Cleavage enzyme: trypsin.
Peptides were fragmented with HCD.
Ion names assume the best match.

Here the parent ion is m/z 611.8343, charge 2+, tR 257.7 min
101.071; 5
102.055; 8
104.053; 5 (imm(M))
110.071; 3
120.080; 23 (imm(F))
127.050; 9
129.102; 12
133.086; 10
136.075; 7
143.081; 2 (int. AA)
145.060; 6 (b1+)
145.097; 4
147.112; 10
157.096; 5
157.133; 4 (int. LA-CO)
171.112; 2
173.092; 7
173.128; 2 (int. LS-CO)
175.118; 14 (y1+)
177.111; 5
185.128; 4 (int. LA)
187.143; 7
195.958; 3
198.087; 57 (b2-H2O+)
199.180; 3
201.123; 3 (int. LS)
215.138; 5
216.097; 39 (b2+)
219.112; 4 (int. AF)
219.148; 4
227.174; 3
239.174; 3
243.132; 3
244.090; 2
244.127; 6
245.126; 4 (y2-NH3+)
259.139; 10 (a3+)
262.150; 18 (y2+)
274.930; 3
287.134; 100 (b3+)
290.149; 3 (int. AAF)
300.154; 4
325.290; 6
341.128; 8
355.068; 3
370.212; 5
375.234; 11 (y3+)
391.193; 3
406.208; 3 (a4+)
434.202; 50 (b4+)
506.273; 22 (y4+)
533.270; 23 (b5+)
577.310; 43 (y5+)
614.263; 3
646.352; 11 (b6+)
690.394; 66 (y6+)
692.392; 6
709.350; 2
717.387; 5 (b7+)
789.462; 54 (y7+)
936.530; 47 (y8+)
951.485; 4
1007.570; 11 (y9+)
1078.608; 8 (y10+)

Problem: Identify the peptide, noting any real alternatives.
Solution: [Carbamyl]-TAAFVLAMLSR - near certain, 99%